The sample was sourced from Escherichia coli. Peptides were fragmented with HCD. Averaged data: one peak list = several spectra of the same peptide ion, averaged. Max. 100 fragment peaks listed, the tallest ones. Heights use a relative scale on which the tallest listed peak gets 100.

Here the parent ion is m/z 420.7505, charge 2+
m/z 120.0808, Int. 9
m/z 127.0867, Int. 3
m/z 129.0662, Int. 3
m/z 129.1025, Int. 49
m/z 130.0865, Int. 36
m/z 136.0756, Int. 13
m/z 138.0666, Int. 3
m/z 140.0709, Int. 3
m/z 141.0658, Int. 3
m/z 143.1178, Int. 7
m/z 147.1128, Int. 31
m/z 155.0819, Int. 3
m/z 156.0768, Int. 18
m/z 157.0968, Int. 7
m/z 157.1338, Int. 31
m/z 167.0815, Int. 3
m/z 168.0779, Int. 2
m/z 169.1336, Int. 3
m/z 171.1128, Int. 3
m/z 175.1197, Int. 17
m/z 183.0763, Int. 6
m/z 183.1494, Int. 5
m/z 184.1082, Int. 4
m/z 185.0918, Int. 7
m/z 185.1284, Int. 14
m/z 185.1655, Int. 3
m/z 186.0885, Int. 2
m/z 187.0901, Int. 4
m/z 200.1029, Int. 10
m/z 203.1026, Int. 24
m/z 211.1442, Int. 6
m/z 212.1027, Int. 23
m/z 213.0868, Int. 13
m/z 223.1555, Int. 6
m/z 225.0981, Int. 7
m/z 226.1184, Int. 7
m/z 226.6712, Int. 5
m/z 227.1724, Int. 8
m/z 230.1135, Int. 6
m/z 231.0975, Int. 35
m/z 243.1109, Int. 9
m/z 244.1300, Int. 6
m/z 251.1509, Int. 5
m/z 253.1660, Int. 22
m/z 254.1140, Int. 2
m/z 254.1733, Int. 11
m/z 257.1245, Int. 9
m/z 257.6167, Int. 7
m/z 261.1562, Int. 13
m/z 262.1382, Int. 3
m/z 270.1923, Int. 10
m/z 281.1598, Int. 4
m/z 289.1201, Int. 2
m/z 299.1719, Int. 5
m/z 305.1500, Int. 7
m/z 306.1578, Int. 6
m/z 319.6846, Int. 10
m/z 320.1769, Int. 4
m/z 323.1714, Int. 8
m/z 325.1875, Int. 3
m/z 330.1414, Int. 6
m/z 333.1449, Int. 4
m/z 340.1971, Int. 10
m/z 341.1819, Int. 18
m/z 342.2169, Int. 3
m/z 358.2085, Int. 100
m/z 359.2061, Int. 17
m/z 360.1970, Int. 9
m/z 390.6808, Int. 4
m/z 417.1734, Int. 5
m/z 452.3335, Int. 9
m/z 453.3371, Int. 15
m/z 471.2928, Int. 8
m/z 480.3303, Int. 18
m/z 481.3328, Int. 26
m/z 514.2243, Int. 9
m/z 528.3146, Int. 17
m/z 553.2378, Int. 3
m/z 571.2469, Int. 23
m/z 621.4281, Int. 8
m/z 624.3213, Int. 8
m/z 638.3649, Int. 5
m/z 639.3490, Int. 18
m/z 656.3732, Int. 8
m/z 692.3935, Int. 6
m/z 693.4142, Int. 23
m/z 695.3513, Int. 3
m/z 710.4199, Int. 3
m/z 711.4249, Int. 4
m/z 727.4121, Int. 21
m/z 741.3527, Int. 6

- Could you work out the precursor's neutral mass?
  With 1.00728 as the proton mass, (m/z − 1.00728) × 2 = 839.486 Da.

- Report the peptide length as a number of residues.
  It has 8 residues.

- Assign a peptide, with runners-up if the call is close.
  IAQGLPNK, 99%

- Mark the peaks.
  y1 147.1128, y2 261.1562, y3 358.2085, y4 471.2928, y5 528.3146, y6 656.3732, y7 727.4121, b2 185.1284, y1-H2O 129.1025, y1-NH3 130.0865, y2-NH3 244.1300, y3-H2O 340.1971, y3-NH3 341.1819, y6-NH3 639.3490, y6-NH3²⁺ 320.1769, a2 157.1338, int AQG 257.1245, int QGL 299.1719, int LPN 325.1875, y3 isotope 359.2061